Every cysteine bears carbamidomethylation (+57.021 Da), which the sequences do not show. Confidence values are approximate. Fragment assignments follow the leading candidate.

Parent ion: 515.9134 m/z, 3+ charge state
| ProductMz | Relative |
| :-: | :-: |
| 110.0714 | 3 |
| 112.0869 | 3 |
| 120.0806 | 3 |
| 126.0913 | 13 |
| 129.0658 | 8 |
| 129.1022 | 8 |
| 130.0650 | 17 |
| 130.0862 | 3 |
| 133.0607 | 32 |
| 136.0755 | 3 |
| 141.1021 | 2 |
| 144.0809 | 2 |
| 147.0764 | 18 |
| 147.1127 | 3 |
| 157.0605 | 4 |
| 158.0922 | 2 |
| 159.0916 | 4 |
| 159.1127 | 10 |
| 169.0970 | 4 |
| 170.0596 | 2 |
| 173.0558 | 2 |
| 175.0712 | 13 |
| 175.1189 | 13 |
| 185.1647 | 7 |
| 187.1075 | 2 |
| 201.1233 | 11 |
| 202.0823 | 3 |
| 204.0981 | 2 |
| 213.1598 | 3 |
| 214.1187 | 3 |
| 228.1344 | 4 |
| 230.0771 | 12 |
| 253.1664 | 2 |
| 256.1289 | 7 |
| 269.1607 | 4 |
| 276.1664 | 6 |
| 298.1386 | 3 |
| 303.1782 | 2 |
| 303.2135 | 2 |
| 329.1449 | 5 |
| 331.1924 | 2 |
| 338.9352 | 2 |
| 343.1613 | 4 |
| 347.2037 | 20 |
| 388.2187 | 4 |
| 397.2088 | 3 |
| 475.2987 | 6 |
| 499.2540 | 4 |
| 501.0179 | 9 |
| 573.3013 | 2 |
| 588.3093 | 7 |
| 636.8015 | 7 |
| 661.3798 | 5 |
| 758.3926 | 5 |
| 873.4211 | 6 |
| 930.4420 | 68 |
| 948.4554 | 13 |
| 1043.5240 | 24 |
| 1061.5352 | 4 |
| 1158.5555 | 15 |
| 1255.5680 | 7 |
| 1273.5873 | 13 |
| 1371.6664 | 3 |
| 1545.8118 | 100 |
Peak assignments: -
Peptide: no confident match
Measured neutral mass: 1544.718 Da

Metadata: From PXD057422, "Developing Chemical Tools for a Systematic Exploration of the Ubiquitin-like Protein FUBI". Species sampled: Homo sapiens. Cleavage enzyme: trypsin. MS instrument: Orbitrap Exploris 480. Multiply charged fragments may be listed at their singly charged m/z, since the data were charge-deconvoluted.